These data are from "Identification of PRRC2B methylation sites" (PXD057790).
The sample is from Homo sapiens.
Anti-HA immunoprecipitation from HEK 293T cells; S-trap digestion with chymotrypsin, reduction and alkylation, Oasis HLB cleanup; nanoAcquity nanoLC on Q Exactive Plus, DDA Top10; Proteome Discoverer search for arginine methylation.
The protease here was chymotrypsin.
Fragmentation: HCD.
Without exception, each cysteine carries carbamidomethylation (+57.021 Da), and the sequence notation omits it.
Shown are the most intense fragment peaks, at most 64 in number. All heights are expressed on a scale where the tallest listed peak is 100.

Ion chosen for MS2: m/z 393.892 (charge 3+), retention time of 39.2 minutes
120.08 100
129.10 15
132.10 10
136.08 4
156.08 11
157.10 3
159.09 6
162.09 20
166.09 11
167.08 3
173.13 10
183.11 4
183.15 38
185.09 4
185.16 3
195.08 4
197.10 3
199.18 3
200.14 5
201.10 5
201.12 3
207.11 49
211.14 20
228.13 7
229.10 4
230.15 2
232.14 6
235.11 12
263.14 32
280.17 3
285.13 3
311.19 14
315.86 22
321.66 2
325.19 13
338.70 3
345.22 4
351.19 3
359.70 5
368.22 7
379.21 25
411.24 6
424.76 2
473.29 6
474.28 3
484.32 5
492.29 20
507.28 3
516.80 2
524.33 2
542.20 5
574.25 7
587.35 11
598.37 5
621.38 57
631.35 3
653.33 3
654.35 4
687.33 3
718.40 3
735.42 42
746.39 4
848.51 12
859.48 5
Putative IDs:
* FSPLNPIRVH 99%
Mods: none | Elemental formula: C55H86N16O13 | Calculated mass: 1178.6560 Da | Share of listed intensity explained: 62% | Bond coverage: 8 of 9 | From protein: Heterogeneous nuclear ribonucleoprotein H3 (HNRNPH3, P31942) | Peptide ends: one end was not made by the enzyme
Annotation:
Imm-F	120.08
y1	156.08
int SP-28	157.10
int SP-18	167.08
int PL-28	183.15
int SP	185.09
int LN-28	200.14
a2	207.11
int PL	211.14
int LN	228.13
b2	235.11
y5^2+	311.19
y8^3+	315.86
int PLN	325.19
y6-17^2+	359.70
y6^2+	368.22
y3	411.24
y7^2+	424.76
y8^2+	473.29
y9^2+	516.80
y4	524.33
y5	621.38
y6-17	718.40
y6	735.42
y7	848.51